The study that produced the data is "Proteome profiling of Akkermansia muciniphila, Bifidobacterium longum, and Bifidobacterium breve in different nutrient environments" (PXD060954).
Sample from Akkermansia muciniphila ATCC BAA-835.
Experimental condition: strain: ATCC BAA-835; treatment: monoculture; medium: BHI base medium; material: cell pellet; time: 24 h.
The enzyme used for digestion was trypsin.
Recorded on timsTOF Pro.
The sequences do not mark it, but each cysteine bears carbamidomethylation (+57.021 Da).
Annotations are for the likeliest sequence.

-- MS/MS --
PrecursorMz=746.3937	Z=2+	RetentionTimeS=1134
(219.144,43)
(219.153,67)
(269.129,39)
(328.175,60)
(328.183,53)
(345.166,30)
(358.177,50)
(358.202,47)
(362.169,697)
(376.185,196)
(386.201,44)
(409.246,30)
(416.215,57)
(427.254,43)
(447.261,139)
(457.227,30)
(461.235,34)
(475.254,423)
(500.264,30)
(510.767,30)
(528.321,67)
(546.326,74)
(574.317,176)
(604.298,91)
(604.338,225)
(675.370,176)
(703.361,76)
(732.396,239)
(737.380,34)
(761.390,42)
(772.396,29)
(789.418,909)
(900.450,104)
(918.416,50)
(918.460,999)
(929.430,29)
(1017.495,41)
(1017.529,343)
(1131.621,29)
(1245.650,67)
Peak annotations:
604.338: y6
675.370: y7
732.396: y8
789.418: y9
918.460: y10
1017.529: y11
1245.650: y13
362.169: b3
475.254: b4
574.317: b5
703.361: b6
358.202: y3-NH3
772.396: y9-NH3
386.201: y9-H2O(2+)
900.450: y10-H2O
500.264: y11-H2O(2+)
219.144: a2
447.261: a4
546.326: a5
737.380: precursor-H2O(2+)
328.183: int(DLV)
376.185: int(FDL)
457.227: int(DLVE)
Sequences that fit: {"VFDLVEGGASAASLR": "99%"}
Modified residues: none
Precursor mass error: -0.0 ppm
Cleavages seen: 8 of 14
Source protein: Thioredoxin family protein (Amuc_2067, B2UPA6)
Protein positions: 123-137
Neutral mass: 1490.773 Da
Residues whose order the peaks leave open: V1-F2, S10-R15